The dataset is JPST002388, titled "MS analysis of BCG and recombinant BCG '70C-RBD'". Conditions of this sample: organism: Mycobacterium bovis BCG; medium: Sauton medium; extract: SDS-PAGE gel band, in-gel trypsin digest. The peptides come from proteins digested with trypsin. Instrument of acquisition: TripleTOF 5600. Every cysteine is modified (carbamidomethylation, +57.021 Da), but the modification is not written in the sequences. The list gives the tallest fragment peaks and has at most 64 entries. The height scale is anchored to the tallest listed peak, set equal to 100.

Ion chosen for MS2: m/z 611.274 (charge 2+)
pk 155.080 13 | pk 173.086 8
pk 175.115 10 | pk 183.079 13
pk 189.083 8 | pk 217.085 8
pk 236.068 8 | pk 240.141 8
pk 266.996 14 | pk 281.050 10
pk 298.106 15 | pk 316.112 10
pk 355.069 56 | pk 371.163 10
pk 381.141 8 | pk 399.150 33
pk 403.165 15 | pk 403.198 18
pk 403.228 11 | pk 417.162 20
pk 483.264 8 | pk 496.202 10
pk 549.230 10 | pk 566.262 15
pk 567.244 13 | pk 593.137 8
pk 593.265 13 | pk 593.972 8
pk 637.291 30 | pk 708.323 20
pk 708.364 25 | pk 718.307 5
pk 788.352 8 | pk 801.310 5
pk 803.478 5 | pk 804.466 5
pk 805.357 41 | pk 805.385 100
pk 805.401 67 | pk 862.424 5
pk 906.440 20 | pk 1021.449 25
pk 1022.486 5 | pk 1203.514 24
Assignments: 173.086 is a2, 175.115 is y1, 183.079 is b2-H2O, 189.083 is int(DT-CO), 217.085 is int(DT), 298.106 is b3-H2O, 316.112 is b3, 399.150 is b4-H2O, 403.165 is int(PAAM[+31.9898]), 403.198 is y7++, 403.228 is y3, 417.162 is b4, 496.202 is b5-H2O, 549.230 is y4-NH3, 566.262 is y4, 567.244 is b6-H2O, 637.291 is y5, 708.323 is y6, 788.352 is y7-NH3, 801.310 is b8-H2O, 805.385 is y7, 906.440 is y8, 1021.449 is y9
Putative IDs: {"EADTPAAM[+31.9898]LDR": 0.90}
Modifications: dioxidation on M8 | Formula: C48H80N14O21S | Explained intensity: 55% | Backbone bonds with an ion: 8 of 10 | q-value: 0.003 | Order taken from the database: E1-A2, L9-D10